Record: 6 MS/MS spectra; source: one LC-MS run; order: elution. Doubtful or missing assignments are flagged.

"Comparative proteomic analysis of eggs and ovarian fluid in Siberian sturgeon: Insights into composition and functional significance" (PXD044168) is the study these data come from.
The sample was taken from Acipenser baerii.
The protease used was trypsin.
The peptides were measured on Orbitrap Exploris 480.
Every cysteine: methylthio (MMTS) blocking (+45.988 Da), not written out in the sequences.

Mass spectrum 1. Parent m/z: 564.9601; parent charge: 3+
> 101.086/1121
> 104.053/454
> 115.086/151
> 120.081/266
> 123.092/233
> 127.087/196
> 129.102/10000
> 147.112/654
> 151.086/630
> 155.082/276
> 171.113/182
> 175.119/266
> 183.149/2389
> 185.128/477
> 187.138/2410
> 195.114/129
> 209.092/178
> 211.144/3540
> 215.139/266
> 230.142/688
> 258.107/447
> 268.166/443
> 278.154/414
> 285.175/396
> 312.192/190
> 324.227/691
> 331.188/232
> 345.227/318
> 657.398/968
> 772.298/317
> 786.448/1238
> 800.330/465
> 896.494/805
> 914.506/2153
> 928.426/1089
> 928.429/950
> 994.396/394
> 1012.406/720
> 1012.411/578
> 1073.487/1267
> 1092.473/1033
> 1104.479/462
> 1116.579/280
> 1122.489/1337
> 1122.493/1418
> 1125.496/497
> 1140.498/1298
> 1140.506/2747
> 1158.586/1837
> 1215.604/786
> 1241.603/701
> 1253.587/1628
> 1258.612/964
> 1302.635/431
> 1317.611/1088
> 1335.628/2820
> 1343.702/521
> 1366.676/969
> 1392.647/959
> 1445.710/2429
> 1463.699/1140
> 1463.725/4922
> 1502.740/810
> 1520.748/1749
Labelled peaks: 147.112 = y1 +K, 278.154 = y2 +M, 1140.506 = y10, 1253.587 = y11 +L, 1366.676 = y12 +L, 1463.725 = y13 +P, 1302.635 = b12, 129.102 = y1-H2O, 1122.493 = y10-H2O, 1445.710 = y13-H2O, 312.192 = internal-TPL, 324.227 = internal-PLL, 104.053 = immonium M
Best hit: KTPLLPDSAQVNIMK and a calcium ion in place of two protons (+37.947 Da), position not fixed by the fragments
Reliability: 45%
Alternatives: KTPILPDSAQVNIMK, carrying a calcium ion in place of two protons (+37.947 Da) at an undetermined site (prob. 45%)

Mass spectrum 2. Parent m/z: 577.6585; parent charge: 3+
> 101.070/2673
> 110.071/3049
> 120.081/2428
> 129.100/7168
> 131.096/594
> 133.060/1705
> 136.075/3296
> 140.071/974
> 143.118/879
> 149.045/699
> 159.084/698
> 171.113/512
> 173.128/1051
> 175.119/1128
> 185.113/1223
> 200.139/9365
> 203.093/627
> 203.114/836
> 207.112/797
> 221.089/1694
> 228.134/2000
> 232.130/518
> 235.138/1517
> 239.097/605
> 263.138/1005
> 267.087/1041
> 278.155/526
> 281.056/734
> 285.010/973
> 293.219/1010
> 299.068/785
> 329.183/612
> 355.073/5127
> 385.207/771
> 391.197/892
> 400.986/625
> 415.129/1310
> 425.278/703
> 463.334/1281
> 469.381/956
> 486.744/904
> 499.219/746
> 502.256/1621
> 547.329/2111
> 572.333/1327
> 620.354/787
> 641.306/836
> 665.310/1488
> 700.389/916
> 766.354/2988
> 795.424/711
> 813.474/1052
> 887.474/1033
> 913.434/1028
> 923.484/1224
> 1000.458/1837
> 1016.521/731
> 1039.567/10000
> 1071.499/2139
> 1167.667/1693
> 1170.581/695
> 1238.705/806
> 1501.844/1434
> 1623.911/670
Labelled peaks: 175.119 = y1 +R, 572.333 = y4 +HLF, 700.389 = y5 +Q, 813.474 = y6 +I, 1039.567 = y8 +PE, 1167.667 = y9 +K, 1238.705 = y10 +A, 228.134 = b2 +NL, 391.197 = b3 +Y, 278.155 = y4-NH3²⁺, 200.139 = a2, 101.070 = immonium Q, 110.071 = immonium H, 120.081 = immonium F, 136.075 = immonium Y
Best hit: NLYVAKPEIQHLFR selected as M+3
Reliability: 99%
Molecular formula: C81H126N22O20 | Bonds covered: 9 of 13 | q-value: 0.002

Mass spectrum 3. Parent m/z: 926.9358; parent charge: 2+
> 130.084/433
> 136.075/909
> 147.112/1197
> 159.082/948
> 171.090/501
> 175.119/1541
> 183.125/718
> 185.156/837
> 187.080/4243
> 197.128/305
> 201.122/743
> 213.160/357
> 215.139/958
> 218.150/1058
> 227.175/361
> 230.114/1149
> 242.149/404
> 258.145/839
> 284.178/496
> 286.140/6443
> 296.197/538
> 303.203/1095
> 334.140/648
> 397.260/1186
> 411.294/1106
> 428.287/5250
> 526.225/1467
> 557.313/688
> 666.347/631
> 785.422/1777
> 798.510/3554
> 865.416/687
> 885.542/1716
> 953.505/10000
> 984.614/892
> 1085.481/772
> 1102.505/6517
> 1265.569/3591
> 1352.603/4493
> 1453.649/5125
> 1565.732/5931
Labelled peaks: 147.112 = y1 +K, 218.150 = y2 +A, 428.287 = y4 +PI, 785.422 = y7 +NNE, 953.505 = y9 +PA, 1102.505 = y10 +C, 1265.569 = y11 +Y, 1352.603 = y12 +S, 1453.649 = y13 +T, 286.140 = b3 +GEV, 201.122 = y2-NH3, 1085.481 = y10-NH3, 258.145 = a3, 197.128 = internal-IT-H2O, 213.160 = internal-VI, 215.139 = internal-IT, 526.225 = internal-PANNE, 136.075 = immonium Y
Best hit: GEVITSYCPANNEPIAK selected as M+1
Reliability: 99%
Molecular formula: C79H126N20O27S2 | Bonds covered: 10 of 16 | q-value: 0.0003

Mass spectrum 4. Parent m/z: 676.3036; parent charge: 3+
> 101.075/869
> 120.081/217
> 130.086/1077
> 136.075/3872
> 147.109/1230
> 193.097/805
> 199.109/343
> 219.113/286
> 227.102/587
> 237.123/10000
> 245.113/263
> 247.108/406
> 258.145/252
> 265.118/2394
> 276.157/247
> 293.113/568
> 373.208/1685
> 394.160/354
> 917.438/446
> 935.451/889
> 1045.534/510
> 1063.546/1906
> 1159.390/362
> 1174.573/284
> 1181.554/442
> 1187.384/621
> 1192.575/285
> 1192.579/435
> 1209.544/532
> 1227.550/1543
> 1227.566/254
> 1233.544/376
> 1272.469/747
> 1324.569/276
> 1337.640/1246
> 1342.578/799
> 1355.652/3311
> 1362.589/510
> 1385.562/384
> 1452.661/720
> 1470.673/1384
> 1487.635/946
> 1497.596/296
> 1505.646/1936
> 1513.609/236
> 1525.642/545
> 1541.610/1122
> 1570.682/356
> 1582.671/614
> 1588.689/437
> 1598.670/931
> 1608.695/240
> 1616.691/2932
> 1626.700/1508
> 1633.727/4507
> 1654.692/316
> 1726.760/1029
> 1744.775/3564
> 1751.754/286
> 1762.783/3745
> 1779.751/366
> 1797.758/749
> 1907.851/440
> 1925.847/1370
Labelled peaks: 276.157 = y2 +EK, 373.208 = y3 +P, 1192.579 = y11, 1355.652 = y12 +Y, 1470.673 = y13 +D, 1633.727 = y14 +Y, 1762.783 = y15 +E, 1925.847 = y16 +Y, 265.118 = b2 +TY, 394.160 = b3 +E, 1187.384 = b9, 1541.610 = b13, 1654.692 = b14 +L, 1751.754 = b15 +P, 130.086 = y1-NH3, 258.145 = y2-H2O, 1174.573 = y11-H2O, 1337.640 = y12-H2O, 1452.661 = y13-H2O, 1744.775 = y15-H2O, 1907.851 = y16-H2O, 247.108 = b2-H2O, 237.123 = a2, 1159.390 = a9, 1513.609 = a13, 1626.700 = a14, 199.109 = internal-PE-CO, 227.102 = internal-PE, 293.113 = internal-YE, 136.075 = immonium Y
Best hit: TYEYDYEGQLLAGLPEK with a calcium ion in place of two protons (+37.947 Da) (unlocalised)
Reliability: 90%

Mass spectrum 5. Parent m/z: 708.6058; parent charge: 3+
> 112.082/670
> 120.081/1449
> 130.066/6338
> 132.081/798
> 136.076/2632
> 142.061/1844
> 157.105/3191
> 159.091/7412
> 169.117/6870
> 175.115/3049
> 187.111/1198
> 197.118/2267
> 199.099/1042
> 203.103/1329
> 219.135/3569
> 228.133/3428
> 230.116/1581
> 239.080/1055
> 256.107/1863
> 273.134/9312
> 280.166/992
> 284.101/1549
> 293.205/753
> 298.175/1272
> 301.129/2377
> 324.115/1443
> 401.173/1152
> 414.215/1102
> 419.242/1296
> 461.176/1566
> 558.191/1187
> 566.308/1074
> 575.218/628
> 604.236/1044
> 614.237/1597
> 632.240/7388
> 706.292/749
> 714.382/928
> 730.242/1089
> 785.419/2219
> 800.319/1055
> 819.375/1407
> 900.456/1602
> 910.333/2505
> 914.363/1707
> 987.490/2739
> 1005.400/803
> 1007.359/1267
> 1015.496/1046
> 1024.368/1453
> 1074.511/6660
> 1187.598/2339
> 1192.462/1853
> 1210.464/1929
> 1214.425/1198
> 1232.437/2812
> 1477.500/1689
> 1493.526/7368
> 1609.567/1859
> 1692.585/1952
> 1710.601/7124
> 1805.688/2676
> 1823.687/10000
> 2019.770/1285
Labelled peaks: 175.115 = y1 +R, 324.115 = y2 +C, 461.176 = y3 +H, 575.218 = y4 +N, 632.240 = y5 +G, 910.333 = y7 +YD, 1024.368 = y8 +N, 1210.464 = y9 +W, 1609.567 = y12 +D(na)FD, 1710.601 = y13 +T, 1823.687 = y14 +L, 1005.400 = y15²⁺ +W, 301.129 = b2 +NW, 414.215 = b3 +L, 914.363 = b7, 558.191 = y4-NH3, 730.242 = y6-NH3, 1007.359 = y8-NH3, 1192.462 = y9-H2O, 1692.585 = y13-H2O, 1805.688 = y14-H2O, 284.101 = b2-NH3, 273.134 = a2, 120.081 = immonium F, 136.076 = immonium Y, 159.091 = immonium W
Best hit: NWLTDFDWNYDGNHCR and a sodium ion in place of a proton (+21.982 Da), position not fixed by the fragments
Reliability: 90%

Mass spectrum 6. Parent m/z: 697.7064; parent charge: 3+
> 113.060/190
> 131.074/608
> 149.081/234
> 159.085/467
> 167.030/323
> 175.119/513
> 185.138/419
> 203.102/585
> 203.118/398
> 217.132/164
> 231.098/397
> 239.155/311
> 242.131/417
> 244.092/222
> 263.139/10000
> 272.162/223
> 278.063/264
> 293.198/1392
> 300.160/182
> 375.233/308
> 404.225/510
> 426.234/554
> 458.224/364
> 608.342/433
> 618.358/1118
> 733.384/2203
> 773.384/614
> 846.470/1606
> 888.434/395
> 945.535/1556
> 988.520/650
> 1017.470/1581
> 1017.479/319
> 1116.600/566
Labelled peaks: 175.119 = y1 +R, 404.225 = y3 +TQ, 618.358 = y5 +TI, 733.384 = y6 +D, 846.470 = y7 +I, 945.535 = y8 +V, 272.162 = b3 +SAI, 458.224 = b5 +EG
Best hit: SAIEGIGTTESVVIDTITQR selected as M+1
Reliability: 90%
Molecular formula: C88H152N24O34 | Bonds covered: 8 of 19 | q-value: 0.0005